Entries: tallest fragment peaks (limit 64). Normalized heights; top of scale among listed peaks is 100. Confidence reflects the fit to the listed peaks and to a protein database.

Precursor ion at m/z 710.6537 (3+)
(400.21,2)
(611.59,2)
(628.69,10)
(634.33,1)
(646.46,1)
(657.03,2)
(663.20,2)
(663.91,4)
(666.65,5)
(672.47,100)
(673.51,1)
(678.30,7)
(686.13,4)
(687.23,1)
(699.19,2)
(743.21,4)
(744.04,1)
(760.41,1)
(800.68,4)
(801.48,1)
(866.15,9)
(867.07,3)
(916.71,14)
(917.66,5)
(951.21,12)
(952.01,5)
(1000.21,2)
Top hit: YKAISEELDHALNDMTS[+79.9663]I
Reliability: 80%
Alternative assignments: YKAISEELDHALNDMT[+79.9663]SI (confidence 10%)
These differ only in where the modification sits.
From protein: Tropomyosin alpha-1 chain (Tpm1, P58771); Location: 267-284; Taxon: Mus musculus; Observed mass: 2128.939 Da
Annotated peaks for the leading candidate: y3 = 400.21, prec-H3PO4^3+ = 678.30, b12^2+ = 686.13, b14^2+ = 800.68, b15^2+ = 866.15, b16^2+ = 916.71, b17-H3PO4^2+ = 951.21

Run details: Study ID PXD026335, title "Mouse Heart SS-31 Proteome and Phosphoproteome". The sample was obtained from Mus musculus. Experimental condition: material: heart; extract: phosphopeptide enrichment (Fe-IMAC); method: LTQ Orbitrap Velos, CID ion trap MS/MS. Proteolytic enzyme: trypsin. Ions fragmented via CID. Fragments were measured at unit resolution, so match them within 0.5 m/z.